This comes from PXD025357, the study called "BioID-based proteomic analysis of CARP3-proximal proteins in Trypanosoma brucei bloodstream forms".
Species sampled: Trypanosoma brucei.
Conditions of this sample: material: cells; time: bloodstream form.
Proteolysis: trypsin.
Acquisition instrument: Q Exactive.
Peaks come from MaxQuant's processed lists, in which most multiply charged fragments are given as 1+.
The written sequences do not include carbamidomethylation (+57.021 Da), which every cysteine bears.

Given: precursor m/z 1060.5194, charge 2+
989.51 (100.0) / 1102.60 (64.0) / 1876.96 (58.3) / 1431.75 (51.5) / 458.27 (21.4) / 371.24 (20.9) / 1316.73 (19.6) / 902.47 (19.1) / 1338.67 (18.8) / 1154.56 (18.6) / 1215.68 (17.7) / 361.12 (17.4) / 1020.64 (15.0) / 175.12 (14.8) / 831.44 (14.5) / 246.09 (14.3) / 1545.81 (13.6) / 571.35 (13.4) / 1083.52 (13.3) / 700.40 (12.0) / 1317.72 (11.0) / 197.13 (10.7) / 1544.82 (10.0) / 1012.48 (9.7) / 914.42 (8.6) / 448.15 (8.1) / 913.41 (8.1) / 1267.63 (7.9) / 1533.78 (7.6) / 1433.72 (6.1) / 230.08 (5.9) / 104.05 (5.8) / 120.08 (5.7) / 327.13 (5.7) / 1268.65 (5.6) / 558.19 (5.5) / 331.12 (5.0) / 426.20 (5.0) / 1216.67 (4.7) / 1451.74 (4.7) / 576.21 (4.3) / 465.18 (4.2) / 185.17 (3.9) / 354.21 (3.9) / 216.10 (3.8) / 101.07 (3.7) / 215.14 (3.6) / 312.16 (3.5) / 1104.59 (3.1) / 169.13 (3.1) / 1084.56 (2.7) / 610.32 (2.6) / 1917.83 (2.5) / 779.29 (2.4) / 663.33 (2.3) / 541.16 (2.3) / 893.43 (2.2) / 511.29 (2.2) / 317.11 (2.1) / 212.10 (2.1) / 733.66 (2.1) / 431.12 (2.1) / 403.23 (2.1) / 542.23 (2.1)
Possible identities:
#1 MNDSQLDTLISAMELSPVR, almost certain
PTMs: none
Calculated monoisotopic mass: 2119.0289 Da
Precursor mass error: -2.2 ppm
Matched intensity: 64%
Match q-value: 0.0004
From protein: Paraflagellar rod component (Tb10.6k15.0810, Q38A18)
Position in protein: 29-47
Observed mass: 2119.024 Da
Identified fragments: 101.07 Q immonium; 104.05 M immonium; 169.13 PV-28 internal; 175.12 y1; 197.13 PV internal; 215.14 TL internal; 216.10 SQ internal; 230.08 ND internal; 246.09 b2; 317.11 NDS internal; 331.12 DSQ internal; 354.21 y3-17; 361.12 b3; 371.24 y3; 431.12 b4-17; 448.15 b4; 458.27 y4; 558.19 b5-18; 571.35 y5; 576.21 b5; 700.40 y6; 831.44 y7; 902.47 y8; 989.51 y9; 1102.60 y10; 1215.68 y11; 1316.73 y12; 1431.75 y13; 1544.82 y14